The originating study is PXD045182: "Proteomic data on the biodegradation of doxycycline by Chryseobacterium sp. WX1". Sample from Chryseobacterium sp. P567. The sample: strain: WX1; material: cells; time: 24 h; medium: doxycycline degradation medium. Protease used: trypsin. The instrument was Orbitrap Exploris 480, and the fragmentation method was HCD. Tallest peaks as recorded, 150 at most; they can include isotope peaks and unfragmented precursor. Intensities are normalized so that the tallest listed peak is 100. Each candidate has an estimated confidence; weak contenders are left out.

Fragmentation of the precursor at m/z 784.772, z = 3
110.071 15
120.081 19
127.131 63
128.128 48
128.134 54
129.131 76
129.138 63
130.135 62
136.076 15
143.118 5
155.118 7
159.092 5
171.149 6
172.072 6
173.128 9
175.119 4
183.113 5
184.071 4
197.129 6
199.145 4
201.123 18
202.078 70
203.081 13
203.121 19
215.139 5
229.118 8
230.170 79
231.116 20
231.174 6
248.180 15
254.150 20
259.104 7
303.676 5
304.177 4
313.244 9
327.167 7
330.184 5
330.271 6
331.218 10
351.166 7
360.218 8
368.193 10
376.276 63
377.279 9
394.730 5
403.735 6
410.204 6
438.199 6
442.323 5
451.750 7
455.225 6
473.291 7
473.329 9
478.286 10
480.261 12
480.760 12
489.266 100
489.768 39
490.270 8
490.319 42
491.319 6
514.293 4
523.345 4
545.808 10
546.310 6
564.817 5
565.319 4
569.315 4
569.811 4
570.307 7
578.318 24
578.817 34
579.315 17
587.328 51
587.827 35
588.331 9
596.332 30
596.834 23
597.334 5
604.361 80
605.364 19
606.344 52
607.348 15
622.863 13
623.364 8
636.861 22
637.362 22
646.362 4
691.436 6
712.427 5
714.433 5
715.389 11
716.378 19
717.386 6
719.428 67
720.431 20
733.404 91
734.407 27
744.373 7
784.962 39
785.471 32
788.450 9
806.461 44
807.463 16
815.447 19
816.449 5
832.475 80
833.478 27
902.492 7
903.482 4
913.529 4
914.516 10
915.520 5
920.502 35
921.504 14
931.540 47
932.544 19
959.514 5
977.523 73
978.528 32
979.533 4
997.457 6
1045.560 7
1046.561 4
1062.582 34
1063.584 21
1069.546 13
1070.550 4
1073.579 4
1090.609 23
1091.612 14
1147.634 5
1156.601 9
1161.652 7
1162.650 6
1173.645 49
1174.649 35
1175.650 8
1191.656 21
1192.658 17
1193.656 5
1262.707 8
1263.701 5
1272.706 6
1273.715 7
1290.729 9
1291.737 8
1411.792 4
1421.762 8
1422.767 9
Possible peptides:
- [TMT6plex]-TFQLSNGLTVMVVENNK[TMT6plex], near certain
Calculated mass: 2351.2925 Da
Share of listed intensity explained: 67%
Cleavages seen: 16 of 16
Observed mass: 2351.294 Da
Order not fixed by the main ion series: none
Annotation:
- 376.276: y1
- 490.319: y2
- 604.361: y3
- 733.404: y4
- 832.475: y5
- 931.540: y6
- 1062.582: y7
- 1161.652: y8
- 1262.707: y9
- 331.218: b1
- 478.286: b2
- 606.344: b3
- 719.428: b4
- 806.461: b5
- 920.502: b6
- 977.523: b7
- 1090.609: b8
- 1191.656: b9
- 1290.729: b10
- 1421.762: b11
- 473.291: y2-NH3
- 715.389: y4-H2O
- 716.378: y4-NH3
- 815.447: y5-NH3
- 913.529: y6-H2O
- 914.516: y6-NH3
- 1045.560: y7-NH3
- 788.450: b5-H2O
- 902.492: b6-H2O
- 903.482: b6-NH3
- 959.514: b7-H2O
- 1073.579: b8-NH3
- 1173.645: b9-H2O
- 1272.706: b10-H2O
- 691.436: a4
- 171.149: int VV-CO
- 172.072: int NG
- 173.128: int LS-CO
- 183.113: int LS-H2O
- 197.129: int LT-H2O
- 199.145: int VV
- 201.123: int LS
- 203.121: int VM-CO
- 215.139: int LT
- 229.118: int VE
- 231.116: int VM
- 259.104: int SNG
- 330.184: int VMV
- 120.081: imm(F)
- 230.170: whole tag
- 127.131: reporter ion
- 128.128: reporter ion
- 128.134: reporter ion
- 129.131: reporter ion
- 129.138: reporter ion
- 130.135: reporter ion
- 231.174: whole tag isotope
- 377.279: y1 isotope
- 491.319: y2 isotope
- 605.364: y3 isotope
- 607.348: b3 isotope
- 717.386: y4-NH3 isotope
- 720.431: b4 isotope
- 734.407: y4 isotope
- 807.463: b5 isotope
- 816.449: y5-NH3 isotope
- 833.478: y5 isotope
- 915.520: y6-NH3 isotope
- 921.504: b6 isotope
- 932.544: y6 isotope
- 978.528: b7 isotope
- 979.533: b7 2nd isotope
- 1046.561: y7-NH3 isotope
- 1063.584: y7 isotope
- 1091.612: b8 isotope
- 1162.650: y8 isotope
- 1174.649: b9-H2O isotope
- 1175.650: b9-H2O 2nd isotope
- 1192.658: b9 isotope
- 1193.656: b9 2nd isotope
- 1263.701: y9 isotope
- 1273.715: b10-H2O isotope
- 1291.737: b10 isotope
- 1422.767: b11 isotope